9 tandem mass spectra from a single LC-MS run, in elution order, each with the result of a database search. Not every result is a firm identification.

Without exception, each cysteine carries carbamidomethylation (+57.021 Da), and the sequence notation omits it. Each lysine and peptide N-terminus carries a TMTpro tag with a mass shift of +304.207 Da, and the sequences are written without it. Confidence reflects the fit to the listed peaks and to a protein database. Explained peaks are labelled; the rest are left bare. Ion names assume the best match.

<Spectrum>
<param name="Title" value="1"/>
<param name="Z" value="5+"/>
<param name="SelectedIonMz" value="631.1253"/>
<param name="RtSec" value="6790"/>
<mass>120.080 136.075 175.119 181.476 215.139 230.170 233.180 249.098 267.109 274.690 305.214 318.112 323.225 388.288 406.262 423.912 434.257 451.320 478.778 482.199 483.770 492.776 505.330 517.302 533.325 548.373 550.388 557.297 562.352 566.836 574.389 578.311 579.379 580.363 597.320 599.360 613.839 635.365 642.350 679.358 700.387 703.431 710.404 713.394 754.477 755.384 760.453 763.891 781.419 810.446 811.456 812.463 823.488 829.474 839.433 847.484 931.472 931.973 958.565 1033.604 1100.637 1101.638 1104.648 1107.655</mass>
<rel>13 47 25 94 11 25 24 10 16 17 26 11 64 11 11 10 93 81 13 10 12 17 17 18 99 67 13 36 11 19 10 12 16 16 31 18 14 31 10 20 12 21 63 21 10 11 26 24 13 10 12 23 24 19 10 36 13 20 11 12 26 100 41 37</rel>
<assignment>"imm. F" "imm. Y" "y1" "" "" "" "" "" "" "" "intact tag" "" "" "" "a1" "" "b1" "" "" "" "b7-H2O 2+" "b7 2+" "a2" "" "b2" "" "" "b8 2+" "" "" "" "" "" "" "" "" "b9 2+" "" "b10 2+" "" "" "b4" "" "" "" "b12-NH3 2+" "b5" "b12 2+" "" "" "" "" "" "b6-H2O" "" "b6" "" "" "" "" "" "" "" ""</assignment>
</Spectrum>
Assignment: EVVAGSHELGQDYEHVTM(ox)LQERFR as its M+1 isotope - 0.85

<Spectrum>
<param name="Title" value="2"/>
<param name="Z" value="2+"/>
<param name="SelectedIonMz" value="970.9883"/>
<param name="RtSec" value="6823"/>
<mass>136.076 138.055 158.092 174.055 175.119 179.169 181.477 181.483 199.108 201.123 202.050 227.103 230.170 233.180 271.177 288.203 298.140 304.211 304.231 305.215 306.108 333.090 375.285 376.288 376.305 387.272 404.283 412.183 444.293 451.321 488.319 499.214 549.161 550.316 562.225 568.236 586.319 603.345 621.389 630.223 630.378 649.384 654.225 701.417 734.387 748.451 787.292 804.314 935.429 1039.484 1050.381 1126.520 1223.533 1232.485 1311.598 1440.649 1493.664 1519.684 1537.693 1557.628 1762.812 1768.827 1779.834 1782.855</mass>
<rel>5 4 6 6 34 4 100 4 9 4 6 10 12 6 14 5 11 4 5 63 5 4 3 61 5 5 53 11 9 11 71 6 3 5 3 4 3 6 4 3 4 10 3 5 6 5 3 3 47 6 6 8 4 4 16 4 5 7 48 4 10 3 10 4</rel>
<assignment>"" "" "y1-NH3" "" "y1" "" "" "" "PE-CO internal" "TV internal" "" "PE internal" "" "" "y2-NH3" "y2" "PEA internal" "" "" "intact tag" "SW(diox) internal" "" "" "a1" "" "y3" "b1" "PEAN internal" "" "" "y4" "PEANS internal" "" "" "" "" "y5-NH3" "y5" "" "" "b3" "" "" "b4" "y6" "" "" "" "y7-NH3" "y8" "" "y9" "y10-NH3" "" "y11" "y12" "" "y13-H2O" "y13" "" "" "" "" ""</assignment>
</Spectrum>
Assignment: VPEANSSW(diox)MDTVIR - 0.90

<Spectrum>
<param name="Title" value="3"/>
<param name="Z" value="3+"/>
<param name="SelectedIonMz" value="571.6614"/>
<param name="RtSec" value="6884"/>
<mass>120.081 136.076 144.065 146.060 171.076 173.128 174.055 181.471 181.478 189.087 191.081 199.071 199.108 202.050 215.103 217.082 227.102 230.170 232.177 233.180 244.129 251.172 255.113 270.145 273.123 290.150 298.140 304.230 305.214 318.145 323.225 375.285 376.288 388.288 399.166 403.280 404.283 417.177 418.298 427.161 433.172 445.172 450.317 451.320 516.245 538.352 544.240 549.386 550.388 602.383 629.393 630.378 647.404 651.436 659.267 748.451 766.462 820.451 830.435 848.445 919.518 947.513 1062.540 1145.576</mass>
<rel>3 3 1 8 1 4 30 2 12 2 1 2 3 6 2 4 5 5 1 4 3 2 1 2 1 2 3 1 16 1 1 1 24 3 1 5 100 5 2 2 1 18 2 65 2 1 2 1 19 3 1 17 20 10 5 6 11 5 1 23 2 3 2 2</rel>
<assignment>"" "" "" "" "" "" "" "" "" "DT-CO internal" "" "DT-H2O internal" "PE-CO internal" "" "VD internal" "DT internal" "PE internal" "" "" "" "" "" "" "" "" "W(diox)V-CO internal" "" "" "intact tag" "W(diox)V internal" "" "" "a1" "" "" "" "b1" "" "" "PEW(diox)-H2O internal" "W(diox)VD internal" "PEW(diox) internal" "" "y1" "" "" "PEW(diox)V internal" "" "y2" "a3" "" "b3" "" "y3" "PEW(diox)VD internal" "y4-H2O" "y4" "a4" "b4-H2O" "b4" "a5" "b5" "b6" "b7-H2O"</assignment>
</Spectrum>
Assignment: VPEW(diox)VDTVK - 0.90

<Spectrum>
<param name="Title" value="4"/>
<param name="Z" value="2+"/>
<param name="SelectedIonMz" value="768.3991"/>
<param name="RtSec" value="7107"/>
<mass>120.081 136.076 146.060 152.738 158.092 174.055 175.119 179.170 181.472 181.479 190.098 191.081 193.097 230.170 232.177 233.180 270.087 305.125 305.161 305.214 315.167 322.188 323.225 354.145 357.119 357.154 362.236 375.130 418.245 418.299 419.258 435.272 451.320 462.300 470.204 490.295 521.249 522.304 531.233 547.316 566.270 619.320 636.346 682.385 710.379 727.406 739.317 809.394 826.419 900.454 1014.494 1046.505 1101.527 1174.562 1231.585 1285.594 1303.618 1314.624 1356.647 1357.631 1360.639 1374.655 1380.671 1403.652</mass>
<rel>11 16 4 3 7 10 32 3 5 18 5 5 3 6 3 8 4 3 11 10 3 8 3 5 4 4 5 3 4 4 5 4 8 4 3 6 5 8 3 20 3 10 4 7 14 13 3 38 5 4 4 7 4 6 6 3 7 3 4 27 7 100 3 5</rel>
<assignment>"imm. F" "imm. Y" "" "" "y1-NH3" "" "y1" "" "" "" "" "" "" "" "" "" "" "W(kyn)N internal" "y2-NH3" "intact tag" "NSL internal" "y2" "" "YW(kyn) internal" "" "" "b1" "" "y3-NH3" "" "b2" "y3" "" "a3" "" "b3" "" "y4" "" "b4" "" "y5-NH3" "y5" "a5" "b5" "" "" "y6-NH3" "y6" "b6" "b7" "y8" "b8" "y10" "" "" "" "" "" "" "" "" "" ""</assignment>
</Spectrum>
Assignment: GGAGYW(kyn)NSLFR - 0.90

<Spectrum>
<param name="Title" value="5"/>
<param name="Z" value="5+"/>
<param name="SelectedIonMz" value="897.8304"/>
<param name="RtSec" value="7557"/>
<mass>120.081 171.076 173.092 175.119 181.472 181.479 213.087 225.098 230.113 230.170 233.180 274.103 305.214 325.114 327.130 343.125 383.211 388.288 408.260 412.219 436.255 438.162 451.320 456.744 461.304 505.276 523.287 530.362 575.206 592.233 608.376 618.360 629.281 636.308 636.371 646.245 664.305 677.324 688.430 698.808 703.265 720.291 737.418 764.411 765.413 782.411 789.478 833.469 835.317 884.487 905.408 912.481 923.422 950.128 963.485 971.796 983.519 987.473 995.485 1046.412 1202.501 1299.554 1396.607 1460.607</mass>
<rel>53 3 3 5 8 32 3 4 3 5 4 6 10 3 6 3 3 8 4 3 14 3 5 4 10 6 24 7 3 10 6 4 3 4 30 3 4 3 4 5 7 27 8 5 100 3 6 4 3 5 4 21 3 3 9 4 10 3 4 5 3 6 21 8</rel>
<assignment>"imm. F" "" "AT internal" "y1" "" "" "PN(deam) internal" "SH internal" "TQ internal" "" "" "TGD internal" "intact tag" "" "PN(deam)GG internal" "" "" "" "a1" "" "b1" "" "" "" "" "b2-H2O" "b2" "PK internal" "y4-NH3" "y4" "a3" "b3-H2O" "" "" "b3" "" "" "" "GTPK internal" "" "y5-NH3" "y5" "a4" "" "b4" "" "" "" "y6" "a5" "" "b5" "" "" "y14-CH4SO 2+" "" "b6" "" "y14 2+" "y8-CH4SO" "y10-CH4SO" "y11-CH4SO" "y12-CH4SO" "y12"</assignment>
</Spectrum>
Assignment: MSLEFATGDSTQPN(deam)GGLSHTGTPKPPGVQM(ox)DQPCCR as its M+1 isotope - 0.80

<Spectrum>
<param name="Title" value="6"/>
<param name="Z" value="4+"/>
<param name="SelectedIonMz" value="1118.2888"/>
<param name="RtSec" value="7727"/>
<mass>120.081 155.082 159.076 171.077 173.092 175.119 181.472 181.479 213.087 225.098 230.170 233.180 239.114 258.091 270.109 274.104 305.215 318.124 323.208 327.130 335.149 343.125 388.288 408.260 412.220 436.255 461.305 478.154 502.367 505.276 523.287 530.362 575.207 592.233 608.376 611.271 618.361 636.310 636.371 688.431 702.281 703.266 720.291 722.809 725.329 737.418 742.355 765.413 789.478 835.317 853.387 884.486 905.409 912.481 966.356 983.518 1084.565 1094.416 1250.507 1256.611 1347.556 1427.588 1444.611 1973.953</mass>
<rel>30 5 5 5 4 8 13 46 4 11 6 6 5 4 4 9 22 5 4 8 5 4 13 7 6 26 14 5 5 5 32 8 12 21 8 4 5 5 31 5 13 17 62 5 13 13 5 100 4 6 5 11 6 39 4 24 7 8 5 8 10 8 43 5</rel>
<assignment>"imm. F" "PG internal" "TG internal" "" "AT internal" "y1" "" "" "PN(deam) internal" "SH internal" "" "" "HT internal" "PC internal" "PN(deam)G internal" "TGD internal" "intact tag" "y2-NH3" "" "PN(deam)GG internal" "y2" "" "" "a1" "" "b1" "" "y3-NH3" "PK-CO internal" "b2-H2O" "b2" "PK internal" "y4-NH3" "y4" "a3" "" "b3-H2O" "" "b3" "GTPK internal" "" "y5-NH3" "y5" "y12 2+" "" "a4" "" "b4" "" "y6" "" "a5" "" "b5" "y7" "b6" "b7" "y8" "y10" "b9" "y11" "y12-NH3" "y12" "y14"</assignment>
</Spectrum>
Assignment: MSLEFATGDSTQPN(deam)GGLSHTGTPKPPGVQMDQPCCR as its M+2 isotope - 0.85

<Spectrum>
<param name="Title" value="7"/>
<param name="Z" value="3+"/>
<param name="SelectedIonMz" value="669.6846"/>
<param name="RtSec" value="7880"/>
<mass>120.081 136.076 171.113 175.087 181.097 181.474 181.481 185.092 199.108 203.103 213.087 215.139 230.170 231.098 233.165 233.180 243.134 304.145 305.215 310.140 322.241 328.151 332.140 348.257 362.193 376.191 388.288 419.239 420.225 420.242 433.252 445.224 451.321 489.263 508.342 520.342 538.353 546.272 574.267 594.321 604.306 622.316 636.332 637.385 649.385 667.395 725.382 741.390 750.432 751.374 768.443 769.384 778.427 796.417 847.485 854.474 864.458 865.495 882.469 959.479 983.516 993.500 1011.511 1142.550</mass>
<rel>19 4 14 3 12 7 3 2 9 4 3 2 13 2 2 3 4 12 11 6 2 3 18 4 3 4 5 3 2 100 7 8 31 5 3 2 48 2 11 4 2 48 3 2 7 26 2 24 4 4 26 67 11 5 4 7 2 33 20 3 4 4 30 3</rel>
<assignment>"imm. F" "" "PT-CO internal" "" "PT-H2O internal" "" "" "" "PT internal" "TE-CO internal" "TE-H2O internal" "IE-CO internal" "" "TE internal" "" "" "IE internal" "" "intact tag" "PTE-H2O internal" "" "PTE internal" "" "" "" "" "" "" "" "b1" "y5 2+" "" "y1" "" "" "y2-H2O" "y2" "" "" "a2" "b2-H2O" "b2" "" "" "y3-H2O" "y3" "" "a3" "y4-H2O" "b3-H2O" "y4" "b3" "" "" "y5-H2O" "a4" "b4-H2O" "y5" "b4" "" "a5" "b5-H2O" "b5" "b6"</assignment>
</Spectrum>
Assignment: DW(ox)FIEMPTESK - 0.90

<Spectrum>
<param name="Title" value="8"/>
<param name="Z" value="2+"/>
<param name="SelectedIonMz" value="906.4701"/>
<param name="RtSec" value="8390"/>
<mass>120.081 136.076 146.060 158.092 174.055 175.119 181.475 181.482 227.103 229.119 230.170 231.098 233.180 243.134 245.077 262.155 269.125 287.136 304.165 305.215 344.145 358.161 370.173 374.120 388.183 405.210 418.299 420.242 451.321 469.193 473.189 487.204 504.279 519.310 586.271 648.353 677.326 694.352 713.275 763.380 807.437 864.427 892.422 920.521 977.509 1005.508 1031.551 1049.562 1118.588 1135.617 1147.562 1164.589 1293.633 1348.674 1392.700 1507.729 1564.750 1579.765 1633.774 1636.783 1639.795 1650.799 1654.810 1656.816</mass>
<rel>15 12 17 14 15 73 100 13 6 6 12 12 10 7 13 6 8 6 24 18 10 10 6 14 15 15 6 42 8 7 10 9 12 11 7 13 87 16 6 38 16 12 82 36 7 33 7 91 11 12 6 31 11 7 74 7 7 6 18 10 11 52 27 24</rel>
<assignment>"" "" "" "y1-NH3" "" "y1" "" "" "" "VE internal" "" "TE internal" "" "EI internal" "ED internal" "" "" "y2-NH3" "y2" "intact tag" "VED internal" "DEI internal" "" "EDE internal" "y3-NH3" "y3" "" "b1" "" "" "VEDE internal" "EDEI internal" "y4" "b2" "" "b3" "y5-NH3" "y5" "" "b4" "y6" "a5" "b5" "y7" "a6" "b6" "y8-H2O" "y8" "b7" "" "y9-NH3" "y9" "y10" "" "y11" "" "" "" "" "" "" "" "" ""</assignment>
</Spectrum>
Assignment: DVEDEILW(kyn)VTER - 0.90

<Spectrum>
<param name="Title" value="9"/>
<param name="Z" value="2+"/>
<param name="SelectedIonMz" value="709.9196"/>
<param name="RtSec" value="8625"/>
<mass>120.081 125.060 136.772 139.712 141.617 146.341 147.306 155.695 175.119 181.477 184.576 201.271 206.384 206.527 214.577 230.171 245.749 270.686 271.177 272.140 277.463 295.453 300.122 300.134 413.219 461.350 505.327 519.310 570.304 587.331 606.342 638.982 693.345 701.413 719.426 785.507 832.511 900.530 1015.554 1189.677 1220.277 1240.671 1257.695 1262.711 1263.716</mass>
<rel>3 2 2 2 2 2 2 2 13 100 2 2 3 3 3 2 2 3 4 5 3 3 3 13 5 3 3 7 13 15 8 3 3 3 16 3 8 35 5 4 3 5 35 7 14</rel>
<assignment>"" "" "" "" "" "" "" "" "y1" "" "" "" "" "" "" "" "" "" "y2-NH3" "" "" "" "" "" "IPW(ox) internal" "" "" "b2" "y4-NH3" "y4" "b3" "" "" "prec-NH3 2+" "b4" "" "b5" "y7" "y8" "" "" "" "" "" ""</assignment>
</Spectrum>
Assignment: VDSLIPW(ox)IR - 0.60; or VDSLIP(ox)WIR - 0.10

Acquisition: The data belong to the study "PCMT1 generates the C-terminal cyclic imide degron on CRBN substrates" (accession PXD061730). Organisms in this study: Homo sapiens and Mus musculus. Urea lysis, reduction and alkylation, methanol-chloroform precipitation, Lys-C/trypsin digestion, TMTpro 16-plex labelling, high-pH reverse-phase fractionation into 20 pooled fractions, LC-MS/MS on an Orbitrap Eclipse. Sample conditions: run type: fraction series; material: hippocampus; tmt channels: wild type and Crbn knockout mice (4 each); fraction: 10. Digest: trypsin. The instrument was Orbitrap Eclipse, and the fragmentation method was HCD.